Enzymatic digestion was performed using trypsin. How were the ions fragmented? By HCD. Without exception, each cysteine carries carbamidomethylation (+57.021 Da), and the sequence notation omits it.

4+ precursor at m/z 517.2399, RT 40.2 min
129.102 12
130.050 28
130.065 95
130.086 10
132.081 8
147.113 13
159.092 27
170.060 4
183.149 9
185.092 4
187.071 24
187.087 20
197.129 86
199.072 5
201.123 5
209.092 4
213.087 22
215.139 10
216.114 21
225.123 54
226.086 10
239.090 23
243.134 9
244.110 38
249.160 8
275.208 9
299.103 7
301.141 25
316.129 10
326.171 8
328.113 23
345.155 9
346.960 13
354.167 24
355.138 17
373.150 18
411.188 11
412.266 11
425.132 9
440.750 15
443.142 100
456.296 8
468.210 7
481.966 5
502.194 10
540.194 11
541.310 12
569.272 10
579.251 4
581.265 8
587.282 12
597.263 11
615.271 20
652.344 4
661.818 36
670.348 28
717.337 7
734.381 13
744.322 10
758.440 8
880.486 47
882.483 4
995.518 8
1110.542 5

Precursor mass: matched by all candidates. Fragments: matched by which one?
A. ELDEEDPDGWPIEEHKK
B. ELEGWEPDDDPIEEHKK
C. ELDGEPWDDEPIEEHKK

B, that is, ELEGWEPDDDPIEEHKK. Count the b and y ions that match: 8 for A, 13 for B and 8 for C.

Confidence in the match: confident
Peaks accounted for: 147.113 is y1, 275.208 is y2, 412.266 is y3, 541.310 is y4, 670.348 is y5, 880.486 is y7, 440.750 is y7++, 995.518 is y8, 1110.542 is y9, 661.818 is y11++, 243.134 is b2, 615.271 is b5, 744.322 is b6, 129.102 is y1-H2O, 130.086 is y1-NH3, 652.344 is y5-H2O, 717.337 is y12-H2O++, 225.123 is b2-H2O, 354.167 is b3-H2O, 411.188 is b4-H2O, 597.263 is b5-H2O, 215.139 is a2, 587.282 is a5, 326.171 is internal DPI, 328.113 is internal PDD, 355.138 is internal EGW-H2O, 373.150 is internal EGW, 443.142 is internal PDDD, 502.194 is internal EGWE, 540.194 is internal PDDDP, 734.381 is internal PIEEHK, 159.092 is W immonium